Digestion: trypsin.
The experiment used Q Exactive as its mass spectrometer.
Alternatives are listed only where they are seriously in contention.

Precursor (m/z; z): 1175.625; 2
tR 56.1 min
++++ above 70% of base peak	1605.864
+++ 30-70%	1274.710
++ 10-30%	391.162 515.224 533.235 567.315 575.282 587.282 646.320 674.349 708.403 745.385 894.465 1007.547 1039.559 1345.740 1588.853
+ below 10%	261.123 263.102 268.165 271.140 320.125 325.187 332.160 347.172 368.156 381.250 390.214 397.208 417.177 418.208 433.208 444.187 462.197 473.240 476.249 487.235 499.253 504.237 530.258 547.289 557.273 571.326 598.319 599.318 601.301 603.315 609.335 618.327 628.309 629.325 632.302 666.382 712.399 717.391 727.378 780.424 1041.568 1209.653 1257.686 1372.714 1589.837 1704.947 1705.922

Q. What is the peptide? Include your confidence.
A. AAAGFDLVPYAPGIINNVGLYSK
Confidence: 0.99
Runners-up: none

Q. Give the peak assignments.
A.
397.208,y3 +YSK
567.315,y5 +GL
666.382,y6 +V
780.424,y7 +N
894.465,y8 +N
1007.547,y9 +I
1274.710,y12 +PGI
1345.740,y13 +A
1605.864,y15 +PY
271.140,b4
418.208,b5 +F
533.235,b6 +D
646.320,b7 +L
745.385,b8 +V
1257.686,y12-NH3
515.224,b6-H2O
628.309,b7-H2O
727.378,b8-H2O
390.214,a5
618.327,a7
717.391,a8
261.123,int PY
263.102,int FD
268.165,int PGI
320.125,int GFD
332.160,int PYA
347.172,int AAGF
381.250,int PGII
391.162,int AGFD
433.208,int GFDL
599.318,int PYAPGI
609.335,int PGIINN

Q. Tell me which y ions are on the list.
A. y3, y5, y6, y7, y8, y9, y12, y13 and y15.

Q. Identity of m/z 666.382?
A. The signal at m/z 666.382 corresponds to y6, namely the last 6 residues (VGLYSK), charge 1+.